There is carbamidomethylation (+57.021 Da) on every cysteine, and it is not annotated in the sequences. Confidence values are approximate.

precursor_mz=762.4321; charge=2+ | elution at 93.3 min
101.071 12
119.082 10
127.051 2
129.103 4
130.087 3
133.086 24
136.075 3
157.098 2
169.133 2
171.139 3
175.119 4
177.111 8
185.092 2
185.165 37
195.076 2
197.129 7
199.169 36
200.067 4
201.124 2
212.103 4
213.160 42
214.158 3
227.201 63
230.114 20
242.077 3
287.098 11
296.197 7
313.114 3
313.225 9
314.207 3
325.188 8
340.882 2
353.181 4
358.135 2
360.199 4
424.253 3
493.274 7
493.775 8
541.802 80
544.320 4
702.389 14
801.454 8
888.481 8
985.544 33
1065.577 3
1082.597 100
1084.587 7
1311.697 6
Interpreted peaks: y(1) +R (175.119), y(3) +GQ (360.199), y(5) +AL (544.320), y(7) +SA (702.389), y(8) +V (801.454), y(9) +S (888.481), y(10) +P (985.544), y(10)(2+) (493.274), y(11) +P (1082.597), y(11)(2+) (541.802), y(13) +TQ (1311.697), b(2) +VL (213.160), b(3) +T (314.207), y(11)-17 (1065.577), b(3)-18 (296.197), b(4)-18 (424.253), a(2) (185.165), PS-28 internal (157.098), PS internal (185.092), TQ-18 internal (212.103), TQ internal (230.114), Imm-Q (101.071), y(10)(2+)+i (493.775)
Sequence: VLTQPPSVSAALGQR (very strong)
Mods: none
Error: +1.9 ppm
Share of listed intensity explained: 65%
Cleavages seen: 10 of 14
Measured neutral mass: 1522.850 Da
Specificity: one end was not made by the enzyme

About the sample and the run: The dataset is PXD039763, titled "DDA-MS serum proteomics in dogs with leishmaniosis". The sample was prepared from Canis lupus familiaris. Serum from healthy and Leishmania-infected dogs was pooled and processed by enrichment and fractionation to build a DDA spectral library for later SWATH-MS. Conditions of this sample: material: serum; extract: SCX elution 100 mM NH4HCO3. Protein digestion was performed with trypsin. Source instrument: Q Exactive.